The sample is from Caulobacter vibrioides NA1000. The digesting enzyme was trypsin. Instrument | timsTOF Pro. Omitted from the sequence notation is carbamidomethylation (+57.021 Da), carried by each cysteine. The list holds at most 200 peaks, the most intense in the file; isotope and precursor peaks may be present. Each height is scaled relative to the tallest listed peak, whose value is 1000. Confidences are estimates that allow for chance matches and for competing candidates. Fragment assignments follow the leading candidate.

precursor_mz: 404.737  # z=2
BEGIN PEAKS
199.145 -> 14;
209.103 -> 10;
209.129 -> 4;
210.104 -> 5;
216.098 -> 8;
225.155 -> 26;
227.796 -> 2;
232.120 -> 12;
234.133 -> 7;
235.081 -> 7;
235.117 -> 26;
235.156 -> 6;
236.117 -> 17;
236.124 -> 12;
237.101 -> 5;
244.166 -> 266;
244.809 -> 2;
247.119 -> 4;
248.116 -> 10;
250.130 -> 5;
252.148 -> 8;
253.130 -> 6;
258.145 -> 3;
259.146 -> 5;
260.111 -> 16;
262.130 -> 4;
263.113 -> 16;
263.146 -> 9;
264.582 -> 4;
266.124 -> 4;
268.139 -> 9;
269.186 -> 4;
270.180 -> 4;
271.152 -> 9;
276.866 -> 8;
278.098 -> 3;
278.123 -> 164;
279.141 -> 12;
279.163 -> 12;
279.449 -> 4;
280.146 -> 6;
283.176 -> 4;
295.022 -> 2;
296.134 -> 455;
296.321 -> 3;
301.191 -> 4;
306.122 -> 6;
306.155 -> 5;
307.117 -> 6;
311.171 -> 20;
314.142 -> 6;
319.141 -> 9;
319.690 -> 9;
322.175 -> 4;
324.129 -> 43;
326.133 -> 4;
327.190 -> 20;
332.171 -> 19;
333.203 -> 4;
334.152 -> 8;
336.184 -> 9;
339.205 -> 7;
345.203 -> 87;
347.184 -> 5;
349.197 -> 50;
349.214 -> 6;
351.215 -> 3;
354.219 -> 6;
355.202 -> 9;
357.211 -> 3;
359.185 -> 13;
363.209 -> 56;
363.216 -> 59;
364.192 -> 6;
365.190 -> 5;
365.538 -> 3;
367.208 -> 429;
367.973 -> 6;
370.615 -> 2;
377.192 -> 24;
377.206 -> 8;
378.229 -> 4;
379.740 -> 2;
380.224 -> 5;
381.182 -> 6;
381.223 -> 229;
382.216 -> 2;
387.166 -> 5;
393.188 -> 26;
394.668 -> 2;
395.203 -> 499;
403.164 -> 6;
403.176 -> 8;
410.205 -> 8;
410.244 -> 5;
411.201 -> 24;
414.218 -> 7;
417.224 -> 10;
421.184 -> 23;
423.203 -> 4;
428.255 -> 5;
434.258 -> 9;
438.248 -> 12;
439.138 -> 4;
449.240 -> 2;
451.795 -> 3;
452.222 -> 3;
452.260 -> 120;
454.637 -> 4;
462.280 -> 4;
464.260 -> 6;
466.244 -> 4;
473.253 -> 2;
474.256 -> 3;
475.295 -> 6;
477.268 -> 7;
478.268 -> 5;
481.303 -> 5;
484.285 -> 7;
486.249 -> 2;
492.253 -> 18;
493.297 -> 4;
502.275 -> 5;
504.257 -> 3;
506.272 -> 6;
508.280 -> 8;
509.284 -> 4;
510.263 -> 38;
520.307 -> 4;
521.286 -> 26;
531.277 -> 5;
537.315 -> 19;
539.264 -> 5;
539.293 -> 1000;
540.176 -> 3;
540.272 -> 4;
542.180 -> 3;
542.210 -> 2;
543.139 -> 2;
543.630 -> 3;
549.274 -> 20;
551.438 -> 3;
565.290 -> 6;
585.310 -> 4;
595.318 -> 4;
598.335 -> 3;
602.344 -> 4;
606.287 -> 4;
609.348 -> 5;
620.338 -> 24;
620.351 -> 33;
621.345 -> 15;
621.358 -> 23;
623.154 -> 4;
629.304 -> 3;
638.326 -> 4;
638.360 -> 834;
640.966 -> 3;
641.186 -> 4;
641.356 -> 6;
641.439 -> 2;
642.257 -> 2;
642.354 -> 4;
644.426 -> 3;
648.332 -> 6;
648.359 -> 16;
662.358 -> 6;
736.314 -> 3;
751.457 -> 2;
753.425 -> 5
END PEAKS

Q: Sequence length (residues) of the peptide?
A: A total of 8 residues.

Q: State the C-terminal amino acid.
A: Lysine, K.

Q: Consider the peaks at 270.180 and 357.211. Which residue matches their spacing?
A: Observed difference: 87.031. Matching residue: serine (S). Residue mass: 87.032.

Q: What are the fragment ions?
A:
ion	m/z
y2	244.166
y3	381.223
y4	452.260
y5	539.293
y6	638.360
b3	270.180
b4	357.211
b7	662.358
y5-H2O	521.286
y6-H2O	620.351
y6-NH3++	311.171
b4-H2O	339.205
int. AH	209.103
int. HP	235.117
int. VSA	258.145
int. SAH-H2O	278.123
int. SAH	296.134
int. AHP	306.155
int. SAHP	393.188
int. VSAH	395.203
y6-H2O 13C	621.358

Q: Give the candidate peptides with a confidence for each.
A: GLVSAHPK - very strong

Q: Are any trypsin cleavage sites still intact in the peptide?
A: Count: 0.

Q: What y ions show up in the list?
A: y2, y3, y4, y5 and y6.

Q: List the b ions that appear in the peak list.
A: b3, b4 and b7.